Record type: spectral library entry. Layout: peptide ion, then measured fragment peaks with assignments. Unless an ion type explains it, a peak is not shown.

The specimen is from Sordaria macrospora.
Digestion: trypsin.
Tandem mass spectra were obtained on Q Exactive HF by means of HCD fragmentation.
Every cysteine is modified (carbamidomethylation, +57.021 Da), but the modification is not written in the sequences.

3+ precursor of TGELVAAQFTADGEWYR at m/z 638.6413
136.0764 52 imm. Y
141.0662 71 b2-H2O
143.0817 68 AA internal
158.0932 55 y1-NH3
159.0764 479 b2
159.0919 315 imm. W
171.1129 56 VA internal
175.1190 252 y1
187.0717 220 GE internal
200.1033 103 AQ internal
215.1400 86 EL-CO internal
221.1271 56 FT-CO internal
231.1119 61 FT-H2O internal
243.1338 66 EL internal
249.1232 69 FT internal
271.1410 173 AAQ internal
284.1972 52 LVA internal
288.1189 718 b3
300.1553 264 GEL internal
321.1566 87 y2-NH3
338.1825 184 y2
373.2053 46 a4
401.2033 271 b4
500.2696 99 b5
507.2383 50 y3-NH3
524.2634 450 y3
553.2970 84 b6-H2O
571.3106 178 b6
653.3029 65 y4
710.3245 999 y5
752.3900 274 b8-H2O
825.3510 678 y6
896.3891 774 y7
997.4334 564 y8
1126.5042 87 y9-H2O
1127.4878 58 y9-NH3
1144.5063 457 y9
Probability correct: 0.99